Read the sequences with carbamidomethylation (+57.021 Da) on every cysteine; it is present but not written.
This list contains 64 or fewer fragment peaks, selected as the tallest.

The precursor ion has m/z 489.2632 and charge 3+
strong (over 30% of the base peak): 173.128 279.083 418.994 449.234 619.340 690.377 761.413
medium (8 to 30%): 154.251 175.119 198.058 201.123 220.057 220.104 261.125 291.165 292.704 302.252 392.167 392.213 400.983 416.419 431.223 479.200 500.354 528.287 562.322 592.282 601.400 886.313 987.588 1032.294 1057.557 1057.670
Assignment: SIMM(ox)ILAAGLGTGSK (0.75); else SIM(ox)MILAAGLGTGSK (0.25)
These differ only in where the modification sits.
Annotated peaks (best match): 173.13 is a2, 201.12 is b2, 261.13 is M(ox)I internal, 279.08 is MM(ox) internal, 291.17 is y3, 392.17 is IMM(ox) internal, 392.21 is y4, 431.22 is y5-H2O, 449.23 is y5, 479.20 is b4, 528.29 is b5-CH4SO, 562.32 is y6, 592.28 is b5, 619.34 is y7, 690.38 is y8, 761.41 is y9, 987.59 is y11

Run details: Digestion: trypsin. MS/MS acquired on Q Exactive.